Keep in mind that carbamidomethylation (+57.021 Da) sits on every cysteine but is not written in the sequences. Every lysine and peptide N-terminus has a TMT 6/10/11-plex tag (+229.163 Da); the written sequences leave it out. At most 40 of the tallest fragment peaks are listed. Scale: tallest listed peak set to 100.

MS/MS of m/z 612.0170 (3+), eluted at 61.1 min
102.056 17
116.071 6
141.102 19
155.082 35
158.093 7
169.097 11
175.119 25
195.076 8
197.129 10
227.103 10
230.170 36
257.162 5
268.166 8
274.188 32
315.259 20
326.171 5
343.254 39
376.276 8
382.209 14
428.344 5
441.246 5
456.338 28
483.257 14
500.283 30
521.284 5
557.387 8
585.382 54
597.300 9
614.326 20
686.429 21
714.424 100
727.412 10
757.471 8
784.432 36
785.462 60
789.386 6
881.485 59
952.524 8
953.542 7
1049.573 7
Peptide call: IIEEAPAPGINPEVR, high, 99%
Elemental formula: C79[13C]4H137N20[15N]O25 | Calculated mass: 1833.0199 Da | Precursor mass error: +5.0 ppm | Matched intensity: 94% | Bonds covered: 13 of 14 | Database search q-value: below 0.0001 | Protein's organism: Mus musculus | Neutral mass: 1833.029 Da
Fragment matches: immonium E (102.056), int. AP-CO (141.102), int. PG (155.082), y1-NH3 (158.093), int. AP (169.097), y1 (175.119), int. PE (227.103), whole tag (230.170), y2-NH3 (257.162), int. PGI (268.166), y2 (274.188), a1 (315.259), int. PEV (326.171), b1 (343.254), int. PGIN (382.209), a2 (428.344), y8^2+ (441.246), b2 (456.338), y4-NH3 (483.257), y4 (500.283), a3 (557.387), b3 (585.382), y5-NH3 (597.300), y5 (614.326), a4 (686.429), b4 (714.424), y6 (727.412), a5 (757.471), y7 (784.432), b5 (785.462), y8 (881.485), y9 (952.524), y10 (1049.573)

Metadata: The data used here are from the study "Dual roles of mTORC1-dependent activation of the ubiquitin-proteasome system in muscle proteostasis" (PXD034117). Organism(s): Mus musculus. Sample details: material: skeletal muscle. The digestion used trypsin. The experiment used Q Exactive HF as its mass spectrometer.